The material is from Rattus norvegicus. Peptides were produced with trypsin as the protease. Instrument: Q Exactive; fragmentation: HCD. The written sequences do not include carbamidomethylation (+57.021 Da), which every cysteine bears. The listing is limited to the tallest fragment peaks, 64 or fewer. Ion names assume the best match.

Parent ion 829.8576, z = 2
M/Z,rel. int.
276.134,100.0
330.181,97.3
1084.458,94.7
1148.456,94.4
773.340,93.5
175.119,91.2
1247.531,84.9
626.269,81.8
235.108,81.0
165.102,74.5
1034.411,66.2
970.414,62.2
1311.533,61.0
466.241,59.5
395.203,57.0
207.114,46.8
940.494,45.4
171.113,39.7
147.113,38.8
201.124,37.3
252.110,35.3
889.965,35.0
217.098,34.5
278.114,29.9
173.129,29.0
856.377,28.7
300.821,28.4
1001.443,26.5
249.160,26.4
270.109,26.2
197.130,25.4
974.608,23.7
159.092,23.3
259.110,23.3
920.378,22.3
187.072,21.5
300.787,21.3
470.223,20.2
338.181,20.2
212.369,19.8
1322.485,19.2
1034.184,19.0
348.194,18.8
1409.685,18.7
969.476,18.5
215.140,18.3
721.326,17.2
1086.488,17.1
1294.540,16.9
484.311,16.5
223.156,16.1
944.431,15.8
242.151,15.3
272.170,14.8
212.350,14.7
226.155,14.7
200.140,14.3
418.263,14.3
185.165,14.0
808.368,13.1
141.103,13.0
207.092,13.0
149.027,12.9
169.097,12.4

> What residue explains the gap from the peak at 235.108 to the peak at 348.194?
The peaks are 113.086 apart, matching leucine or isoleucine (L/I) with residue mass 113.084.

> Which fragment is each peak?
173.129: int. SI-CO
175.119: y1
201.124: int. SI
207.114: a2
217.098: b2-H2O
235.108: b2
278.114: int. YN
330.181: b3-H2O
338.181: y2
348.194: b3
395.203: y3
466.241: y4
626.269: y5
721.326: b6-H2O
773.340: y6
856.377: y7-CH4SO
920.378: y7
970.414: y8-CH4SO
1034.411: y8
1084.458: y9-CH4SO
1148.456: y9
1247.531: y10-CH4SO
1311.533: y10

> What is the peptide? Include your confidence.
FSIYNNM[Oxidation]FCAGYR (confidence 0.99)

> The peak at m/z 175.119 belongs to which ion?
What appears at m/z 175.119 is y1, namely the last residue (R), charge 1+.

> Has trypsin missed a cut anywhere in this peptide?
Zero.

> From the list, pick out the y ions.
y1, y2, y3, y4, y5, y6, y7, y8, y9 and y10.